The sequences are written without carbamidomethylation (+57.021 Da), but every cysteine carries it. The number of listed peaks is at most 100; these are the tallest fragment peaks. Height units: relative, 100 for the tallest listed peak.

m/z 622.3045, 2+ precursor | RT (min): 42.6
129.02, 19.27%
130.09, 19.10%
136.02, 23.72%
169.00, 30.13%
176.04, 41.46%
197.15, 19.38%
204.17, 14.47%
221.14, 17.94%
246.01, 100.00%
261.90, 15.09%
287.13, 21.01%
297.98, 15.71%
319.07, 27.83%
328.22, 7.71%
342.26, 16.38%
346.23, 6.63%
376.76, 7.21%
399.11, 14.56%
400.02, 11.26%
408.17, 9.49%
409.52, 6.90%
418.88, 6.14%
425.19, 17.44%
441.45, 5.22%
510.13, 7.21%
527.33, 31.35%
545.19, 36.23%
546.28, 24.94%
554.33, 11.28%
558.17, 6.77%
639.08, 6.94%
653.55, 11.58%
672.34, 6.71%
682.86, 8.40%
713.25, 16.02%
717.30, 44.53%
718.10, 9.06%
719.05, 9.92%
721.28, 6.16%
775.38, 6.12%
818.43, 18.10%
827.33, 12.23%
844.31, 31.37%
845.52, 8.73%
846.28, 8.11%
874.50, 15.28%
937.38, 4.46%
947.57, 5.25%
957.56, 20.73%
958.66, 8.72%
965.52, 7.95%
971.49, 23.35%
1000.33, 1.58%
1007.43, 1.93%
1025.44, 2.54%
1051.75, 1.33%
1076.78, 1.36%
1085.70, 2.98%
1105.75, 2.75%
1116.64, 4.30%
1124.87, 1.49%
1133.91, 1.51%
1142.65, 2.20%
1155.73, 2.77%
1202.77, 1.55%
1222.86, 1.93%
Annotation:
  399.11 y3
  527.33 y4
  713.25 y5
  844.31 y6
  957.56 y7
  287.13 b3
  717.30 b6
  510.13 y4-NH3
  965.52 b8-NH3
  827.33 b7-H2O or y6-NH3
  958.66 y7 isotope
Suggested sequence: TGQIMWQHSR (99%)
Precursor mass error: +1.3 ppm
Explained intensity: 24%
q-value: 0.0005
Protein's organism: Danio rerio
Measured neutral mass: 1242.594 Da

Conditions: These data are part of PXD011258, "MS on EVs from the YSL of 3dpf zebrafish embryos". Organism of origin: Danio rerio. Protease for the digest: trypsin. Fragmentation was carried out by HCD, with LTQ Orbitrap as the instrument. The fragment scans are low resolution (about ±0.5 m/z).